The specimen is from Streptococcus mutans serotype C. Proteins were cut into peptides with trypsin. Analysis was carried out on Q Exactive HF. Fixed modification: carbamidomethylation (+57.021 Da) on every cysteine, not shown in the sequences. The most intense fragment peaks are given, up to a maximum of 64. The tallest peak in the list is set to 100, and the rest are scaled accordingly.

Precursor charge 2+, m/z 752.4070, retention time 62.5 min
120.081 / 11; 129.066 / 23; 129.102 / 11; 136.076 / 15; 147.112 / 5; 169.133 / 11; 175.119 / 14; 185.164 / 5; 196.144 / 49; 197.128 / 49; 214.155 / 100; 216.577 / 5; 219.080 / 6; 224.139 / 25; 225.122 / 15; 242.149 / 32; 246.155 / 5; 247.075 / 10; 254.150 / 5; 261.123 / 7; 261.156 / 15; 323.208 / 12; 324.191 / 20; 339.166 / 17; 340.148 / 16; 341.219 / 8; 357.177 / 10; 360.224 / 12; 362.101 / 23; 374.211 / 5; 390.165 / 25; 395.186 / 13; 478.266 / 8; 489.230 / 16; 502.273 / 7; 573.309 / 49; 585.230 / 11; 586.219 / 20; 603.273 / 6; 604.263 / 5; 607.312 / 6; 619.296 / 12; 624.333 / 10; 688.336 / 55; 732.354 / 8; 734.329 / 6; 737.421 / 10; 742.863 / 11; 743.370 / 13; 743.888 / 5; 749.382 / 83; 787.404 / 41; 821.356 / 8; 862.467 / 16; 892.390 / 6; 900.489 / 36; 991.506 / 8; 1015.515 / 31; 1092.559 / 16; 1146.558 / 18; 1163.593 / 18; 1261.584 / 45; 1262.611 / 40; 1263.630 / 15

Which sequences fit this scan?
QIVATEIPYEVNK (confidence 99%)

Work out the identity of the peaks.
| m/z | ion |
|---|---|
| 147.112 | y_1 |
| 261.156 | y_2 |
| 360.224 | y_3 |
| 749.382 | y_6 |
| 862.467 | y_7 |
| 991.506 | y_8 |
| 1092.559 | y_9 |
| 1163.593 | y_10 |
| 242.149 | b_2 |
| 341.219 | b_3 |
| 129.102 | y_1-H2O |
| 732.354 | y_6-NH3 |
| 1146.558 | y_10-NH3 |
| 224.139 | b_2-H2O |
| 225.122 | b_2-NH3 |
| 323.208 | b_3-H2O |
| 324.191 | b_3-NH3 |
| 624.333 | b_6-H2O |
| 737.421 | b_7-H2O |
| 214.155 | a_2 |
| 743.888 | prec-NH3++ |
| 390.165 | int PYE |
| 489.230 | int PYEV |
| 603.273 | int PYEVN |
| 136.076 | imm(Y) |
Probably co-isolated: QIDMDLVDAQQAR (2+, m/z 751.87): y_1 175.119, y_2 246.155, b_3 357.177, y_3 374.211, y_4 502.273, y_5 573.309, y_6 688.336, y_7 787.404, y_8 900.489, y_9 1015.515, y_11 1261.584